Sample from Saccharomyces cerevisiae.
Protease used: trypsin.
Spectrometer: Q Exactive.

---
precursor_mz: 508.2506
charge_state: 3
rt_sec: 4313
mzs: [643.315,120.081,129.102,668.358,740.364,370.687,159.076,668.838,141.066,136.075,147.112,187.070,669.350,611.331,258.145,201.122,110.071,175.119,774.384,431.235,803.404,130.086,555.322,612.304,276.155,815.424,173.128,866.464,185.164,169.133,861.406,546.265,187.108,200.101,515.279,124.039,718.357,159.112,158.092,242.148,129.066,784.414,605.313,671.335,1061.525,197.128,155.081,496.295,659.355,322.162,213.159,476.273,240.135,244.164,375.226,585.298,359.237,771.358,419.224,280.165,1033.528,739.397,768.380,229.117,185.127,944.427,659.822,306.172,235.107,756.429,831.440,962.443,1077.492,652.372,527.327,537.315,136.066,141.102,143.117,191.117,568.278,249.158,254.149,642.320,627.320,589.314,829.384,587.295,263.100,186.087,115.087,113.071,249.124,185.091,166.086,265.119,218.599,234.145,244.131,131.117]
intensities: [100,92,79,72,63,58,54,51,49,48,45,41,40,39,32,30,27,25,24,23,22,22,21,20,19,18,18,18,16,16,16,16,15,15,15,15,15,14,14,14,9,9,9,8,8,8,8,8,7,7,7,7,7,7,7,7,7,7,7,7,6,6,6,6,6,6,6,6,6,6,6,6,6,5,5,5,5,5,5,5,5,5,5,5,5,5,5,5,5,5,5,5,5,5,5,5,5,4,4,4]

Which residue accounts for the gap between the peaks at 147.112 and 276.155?
gap=129.043; residue=glutamate (E); residue mass=129.043

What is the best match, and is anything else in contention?
GELARDEFETVEK
Confidence in the match: near certain

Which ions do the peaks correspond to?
[(120.081, "immonium F"), (129.102, "y1-H2O"), (130.086, "y1-NH3"), (147.112, "y1"), (159.076, "a2"), (187.070, "b2"), (258.145, "y2-H2O"), (276.155, "y2"), (375.226, "y3"), (476.273, "y4"), (587.295, "y5-H2O"), (605.313, "y5"), (612.304, "y10++"), (642.320, "b6"), (668.838, "y11++"), (771.358, "b7")]